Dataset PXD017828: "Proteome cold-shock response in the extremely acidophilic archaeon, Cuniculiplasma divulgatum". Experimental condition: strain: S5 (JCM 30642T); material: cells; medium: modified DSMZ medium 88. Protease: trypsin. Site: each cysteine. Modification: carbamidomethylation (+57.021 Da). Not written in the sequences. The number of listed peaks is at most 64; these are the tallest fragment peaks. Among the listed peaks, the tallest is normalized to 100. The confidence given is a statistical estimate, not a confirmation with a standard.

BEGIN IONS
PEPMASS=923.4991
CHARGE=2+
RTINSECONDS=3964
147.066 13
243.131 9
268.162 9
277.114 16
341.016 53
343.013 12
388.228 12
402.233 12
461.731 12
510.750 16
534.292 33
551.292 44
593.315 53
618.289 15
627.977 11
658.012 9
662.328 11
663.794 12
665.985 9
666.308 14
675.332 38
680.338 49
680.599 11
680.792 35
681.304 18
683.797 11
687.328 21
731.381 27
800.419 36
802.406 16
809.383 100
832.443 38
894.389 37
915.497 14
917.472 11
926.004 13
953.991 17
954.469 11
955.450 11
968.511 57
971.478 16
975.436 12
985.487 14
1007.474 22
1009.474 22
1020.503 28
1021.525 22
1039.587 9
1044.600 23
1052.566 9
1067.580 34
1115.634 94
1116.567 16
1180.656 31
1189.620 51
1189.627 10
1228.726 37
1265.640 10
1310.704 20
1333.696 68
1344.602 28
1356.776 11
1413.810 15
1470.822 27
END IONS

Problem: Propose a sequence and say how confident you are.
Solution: EFVGGQIALVTTLDSPAK, 98%

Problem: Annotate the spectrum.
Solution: 402.233 = y4 | 832.443 = y8 | 1044.600 = y10 | 1115.634 = y11 | 1228.726 = y12 | 1356.776 = y13 | 1413.810 = y14 | 1470.822 = y15 | 277.114 = b2 | 618.289 = b6 | 731.381 = b7 | 802.406 = b8 | 915.497 = b9

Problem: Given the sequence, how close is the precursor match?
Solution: Taking 923.5015 as the calculated m/z, the error equals -2.6 ppm.

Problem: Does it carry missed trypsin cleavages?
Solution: No.

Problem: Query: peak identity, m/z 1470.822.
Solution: Peak m/z 1470.822 -> y15: the last 15 residues (GGQIALVTTLDSPAK), charge 1+.